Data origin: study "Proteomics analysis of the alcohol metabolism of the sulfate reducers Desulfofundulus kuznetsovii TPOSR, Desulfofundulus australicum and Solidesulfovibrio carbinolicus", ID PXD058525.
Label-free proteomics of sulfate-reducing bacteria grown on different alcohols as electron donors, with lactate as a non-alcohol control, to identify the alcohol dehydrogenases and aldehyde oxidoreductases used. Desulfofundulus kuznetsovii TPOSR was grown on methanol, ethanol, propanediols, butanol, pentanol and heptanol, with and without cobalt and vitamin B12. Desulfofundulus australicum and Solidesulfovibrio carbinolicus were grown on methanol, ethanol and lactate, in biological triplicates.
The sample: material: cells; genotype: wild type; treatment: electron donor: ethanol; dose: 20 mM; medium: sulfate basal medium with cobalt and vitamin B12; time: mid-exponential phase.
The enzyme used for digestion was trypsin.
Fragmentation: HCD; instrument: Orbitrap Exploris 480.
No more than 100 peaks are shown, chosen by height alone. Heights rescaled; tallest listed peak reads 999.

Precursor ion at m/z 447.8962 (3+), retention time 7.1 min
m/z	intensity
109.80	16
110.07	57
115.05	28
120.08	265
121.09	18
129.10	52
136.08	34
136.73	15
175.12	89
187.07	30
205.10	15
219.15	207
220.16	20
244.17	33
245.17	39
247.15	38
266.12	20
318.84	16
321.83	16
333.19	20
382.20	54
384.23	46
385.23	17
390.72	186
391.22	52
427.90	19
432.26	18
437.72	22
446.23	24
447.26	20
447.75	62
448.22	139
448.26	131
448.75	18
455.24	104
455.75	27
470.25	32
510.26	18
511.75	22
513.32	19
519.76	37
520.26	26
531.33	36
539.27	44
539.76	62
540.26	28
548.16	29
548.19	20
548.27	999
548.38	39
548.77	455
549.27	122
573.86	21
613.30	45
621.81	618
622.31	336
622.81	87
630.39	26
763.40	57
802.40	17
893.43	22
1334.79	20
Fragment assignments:
y1 175.12
y3 333.19
y4 470.25
y7 2+ 390.72
y8 2+ 455.24
y9 2+ 519.76
y10 2+ 548.27
y11 2+ 621.81
b2 247.15
y7-NH3 763.40
y7-NH3 2+ 382.20
y8-H2O 2+ 446.23
y10-H2O 2+ 539.27
y11-NH3 2+ 613.30
b10-H2O 2+ 539.76
a2 219.15
GE internal 187.07
FG internal 205.10
imm(H) 110.07
imm(F) 120.08
imm(F) 13C 121.09
a2 13C 220.16
y7 2+ 13C 391.22
y9 2+ 13C 520.26
b10-H2O 2+ 13C 540.26
y10 2+ 13C 548.77
y10 2+ 13C2 549.27
y11 2+ 13C 622.31
y11 2+ 13C2 622.81
Proposed peptides:
1) VFGEEPGRHSAR: 0.99
Mods: none
Formula: C57H88N20O18
Calculated monoisotopic mass: 1340.6585 Da
Precursor error: +6.1 ppm
Matched intensity: 79%
Cleavages seen: 8 of 11
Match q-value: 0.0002
Source protein: Metal ABC transporter ATP-binding protein (C3Y92_12425, A0A4P6HLV0)
Measured neutral mass: 1340.667 Da
Residues whose order the peaks leave open: P6-R8, S10-A11